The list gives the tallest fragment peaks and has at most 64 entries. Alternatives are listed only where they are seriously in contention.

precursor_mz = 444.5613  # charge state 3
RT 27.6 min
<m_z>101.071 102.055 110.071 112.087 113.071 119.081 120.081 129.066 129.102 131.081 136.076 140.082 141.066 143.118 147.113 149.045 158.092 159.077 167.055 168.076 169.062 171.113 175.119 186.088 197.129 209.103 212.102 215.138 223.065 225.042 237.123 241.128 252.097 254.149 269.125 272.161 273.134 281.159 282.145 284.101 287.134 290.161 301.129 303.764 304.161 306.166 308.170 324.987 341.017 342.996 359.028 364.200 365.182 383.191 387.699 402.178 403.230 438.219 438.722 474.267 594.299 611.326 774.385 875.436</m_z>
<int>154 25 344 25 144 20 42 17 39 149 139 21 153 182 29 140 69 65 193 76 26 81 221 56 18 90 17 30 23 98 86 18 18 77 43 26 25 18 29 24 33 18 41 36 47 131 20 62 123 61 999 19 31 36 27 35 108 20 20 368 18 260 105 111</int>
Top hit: GTQGITYHAVER 0.99
Modified residues: none
Precursor error: -0.7 ppm
Explained intensity: 57%
Protein match: Protein Obscurin (Obsc, A8DYP0)
Species: Drosophila melanogaster
Neutral mass: 1330.662 Da
Matched peaks: 101.071 [immonium Q], 102.055 [immonium E], 110.071 [immonium H], 112.087 [immonium R-NH3], 131.081 [a2], 136.076 [immonium Y], 141.066 [b2-H2O], 143.118 [internal GI-CO], 158.092 [y1-NH3], 159.077 [b2], 171.113 [internal GI], 175.119 [y1], 186.088 [internal QG], 197.129 [internal IT-H2O], 209.103 [internal HA], 215.138 [internal IT], 254.149 [internal GIT-H2O], 269.125 [b3-H2O], 272.161 [internal GIT], 273.134 [internal YH-CO], 287.134 [b3], 301.129 [internal YH], 304.161 [y2], 306.166 [y5²⁺], 308.170 [internal HAV], 387.699 [y6²⁺], 402.178 [internal TYH], 403.230 [y3], 438.219 [y7²⁺], 438.722 [y7²⁺ isotope], 474.267 [y4], 594.299 [y5-NH3], 611.326 [y5], 774.385 [y6], 875.436 [y7]

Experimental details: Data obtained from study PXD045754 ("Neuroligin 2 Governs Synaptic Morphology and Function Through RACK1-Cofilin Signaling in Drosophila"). The sample analysed here came from Drosophila melanogaster. The study asks how Drosophila Neuroligin 2 (DNlg2) controls F-actin assembly at the neuromuscular junction. Mass spectrometry was used to find DNlg2-interacting proteins. One experiment used GFP-Trap pull-down of EGFP-tagged DNlg2 against a GFP-only control. The other used GST pull-downs of the extracellular and intracellular DNlg2 fragments incubated with adult fly head lysate. Recorded for this sample: extract: affinity pull-down. Cleavage enzyme: trypsin. The fragmentation method was HCD, and the measurements were made on Q Exactive.